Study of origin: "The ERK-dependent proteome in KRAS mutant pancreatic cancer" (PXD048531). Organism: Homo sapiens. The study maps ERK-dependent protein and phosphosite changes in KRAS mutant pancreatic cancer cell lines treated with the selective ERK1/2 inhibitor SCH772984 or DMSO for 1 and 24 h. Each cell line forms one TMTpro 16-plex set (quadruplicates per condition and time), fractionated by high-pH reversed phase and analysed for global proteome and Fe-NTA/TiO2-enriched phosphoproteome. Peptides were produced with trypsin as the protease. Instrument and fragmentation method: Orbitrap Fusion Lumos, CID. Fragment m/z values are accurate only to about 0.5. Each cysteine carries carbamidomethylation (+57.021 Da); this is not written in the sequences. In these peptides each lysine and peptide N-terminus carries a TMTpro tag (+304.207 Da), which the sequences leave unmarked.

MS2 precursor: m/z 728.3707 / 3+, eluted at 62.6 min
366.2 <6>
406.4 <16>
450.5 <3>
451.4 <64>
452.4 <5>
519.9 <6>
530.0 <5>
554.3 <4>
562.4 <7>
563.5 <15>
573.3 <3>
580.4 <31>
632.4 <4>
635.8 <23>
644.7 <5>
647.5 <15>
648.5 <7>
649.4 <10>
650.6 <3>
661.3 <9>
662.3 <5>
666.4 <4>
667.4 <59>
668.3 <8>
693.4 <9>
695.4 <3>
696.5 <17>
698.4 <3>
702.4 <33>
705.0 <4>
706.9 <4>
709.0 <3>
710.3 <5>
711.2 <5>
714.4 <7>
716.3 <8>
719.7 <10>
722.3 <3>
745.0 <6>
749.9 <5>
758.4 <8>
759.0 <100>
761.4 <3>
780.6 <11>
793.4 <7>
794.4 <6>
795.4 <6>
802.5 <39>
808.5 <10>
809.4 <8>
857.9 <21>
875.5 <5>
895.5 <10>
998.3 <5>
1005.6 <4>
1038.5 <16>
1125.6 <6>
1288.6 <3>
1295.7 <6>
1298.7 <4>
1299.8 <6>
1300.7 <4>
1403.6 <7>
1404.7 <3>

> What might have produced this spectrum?
TPEEGGYSYDISEK (0.99)

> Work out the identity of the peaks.
y1	451.4
y2	580.4
y3	667.4
y4	780.6
y5	895.5
y6^2	530.0
b1	406.4
b3	632.4
b4	761.4
b6	875.5
b7	1038.5
b7^2	519.9
b8	1125.6
b8^2	563.5
b9	1288.6
b10	1403.6
b10^2	702.4
b11^2	759.0
b12^2	802.5
y2-H2O	562.4
y3-H2O	649.4
b9-H2O^2	635.8
b10-H2O^2	693.4
b13-H2O^2	857.9
y1 iso1	452.4
y3 iso1	668.3

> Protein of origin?
Microtubule-associated protein 1B (MAP1B, P46821), residues 1949 to 1962.

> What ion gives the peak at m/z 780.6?
For m/z 780.6, the assignment is y4: the last 4 residues (ISEK), charge 1+.